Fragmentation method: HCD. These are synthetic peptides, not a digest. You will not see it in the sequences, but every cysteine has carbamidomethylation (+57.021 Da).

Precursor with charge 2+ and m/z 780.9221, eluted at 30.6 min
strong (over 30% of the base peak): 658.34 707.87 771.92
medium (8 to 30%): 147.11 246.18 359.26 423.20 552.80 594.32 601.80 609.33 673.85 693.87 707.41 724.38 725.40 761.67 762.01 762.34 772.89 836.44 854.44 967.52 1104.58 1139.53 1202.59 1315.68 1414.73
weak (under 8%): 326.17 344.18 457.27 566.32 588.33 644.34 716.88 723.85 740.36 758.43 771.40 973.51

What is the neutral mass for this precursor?
1559.830 Da, from (m/z − 1.00728) × 2.

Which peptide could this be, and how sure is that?
- LTELHLEHNDLVK (prob. 0.99)

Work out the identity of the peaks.
147.11 y1 | 246.18 y2 | 326.17 b3-H2O | 344.18 b3 | 359.26 y3 | 457.27 b4 | 552.80 y9^2 | 566.32 a5 | 588.33 y5 | 594.32 b5 | 601.80 b10^2 | 609.33 y10^2 | 658.34 b11^2 | 673.85 y11^2 | 707.41 b6 | 707.87 b12^2 | 724.38 y12^2 | 725.40 y6 | 771.92 p-H2O^2 | 836.44 b7 | 854.44 y7 | 967.52 y8 | 973.51 b8 | 1104.58 y9 | 1414.73 b12

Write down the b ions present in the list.
b3, b4, b5, b6, b7, b8, b10, b11 and b12.